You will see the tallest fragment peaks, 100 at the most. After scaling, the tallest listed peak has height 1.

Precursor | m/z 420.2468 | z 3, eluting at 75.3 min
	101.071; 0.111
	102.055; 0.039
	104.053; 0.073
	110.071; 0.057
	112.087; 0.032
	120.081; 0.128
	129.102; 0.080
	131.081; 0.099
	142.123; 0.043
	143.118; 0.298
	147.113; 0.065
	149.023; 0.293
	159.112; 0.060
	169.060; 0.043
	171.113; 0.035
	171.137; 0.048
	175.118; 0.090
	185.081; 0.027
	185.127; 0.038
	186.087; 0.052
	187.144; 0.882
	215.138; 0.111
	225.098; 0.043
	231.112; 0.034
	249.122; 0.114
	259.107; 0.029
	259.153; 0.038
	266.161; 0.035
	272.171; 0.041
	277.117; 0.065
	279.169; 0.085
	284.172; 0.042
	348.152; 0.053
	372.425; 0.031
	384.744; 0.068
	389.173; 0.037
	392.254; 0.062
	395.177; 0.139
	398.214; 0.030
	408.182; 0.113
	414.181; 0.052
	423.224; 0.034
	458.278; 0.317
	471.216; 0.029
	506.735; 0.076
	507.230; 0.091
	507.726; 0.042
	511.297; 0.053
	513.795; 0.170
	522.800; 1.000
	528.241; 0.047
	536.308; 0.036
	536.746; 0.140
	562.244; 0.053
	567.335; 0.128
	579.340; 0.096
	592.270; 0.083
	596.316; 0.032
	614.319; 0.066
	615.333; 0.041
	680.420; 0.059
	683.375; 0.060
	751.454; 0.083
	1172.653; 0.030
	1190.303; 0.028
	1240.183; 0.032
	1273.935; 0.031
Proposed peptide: TIEFAIGRVPR
ID confidence: 0.99
Monoisotopic mass: 1257.7194 Da | Share of listed intensity explained: 59% | Backbone bonds with an ion: 6 of 10 | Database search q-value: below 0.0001 | Residues whose order the peaks leave open: A5-V9
Fragment ions: 102.055 = Imm-E, 112.087 = Imm-R-NH3, 120.081 = Imm-F, 143.118 = internal-IG-CO, 171.113 = internal-IG, 175.118 = y1, 185.127 = internal-AI, 187.144 = a2, 215.138 = b2, 249.122 = internal-EF-CO, 259.107 = internal-EF-H2O, 272.171 = y2, 277.117 = internal-EF, 284.172 = y5-NH3^2, 348.152 = internal-EFA, 384.744 = y7^2, 458.278 = y8^2, 513.795 = y9-H2O^2, 522.800 = y9^2, 567.335 = y5-NH3, 579.340 = y10^2, 680.420 = y6-NH3, 751.454 = y7-NH3

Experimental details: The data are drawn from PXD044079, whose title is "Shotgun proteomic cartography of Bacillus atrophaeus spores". The sample derives from Bacillus atrophaeus ATCC 9372. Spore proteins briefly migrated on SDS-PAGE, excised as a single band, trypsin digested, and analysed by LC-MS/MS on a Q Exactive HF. Experimental condition: strain: ATCC 9372; material: spores; extract: SDS-PAGE single band, trypsin digest. Digestion: trypsin. Analysis was carried out on Q Exactive HF.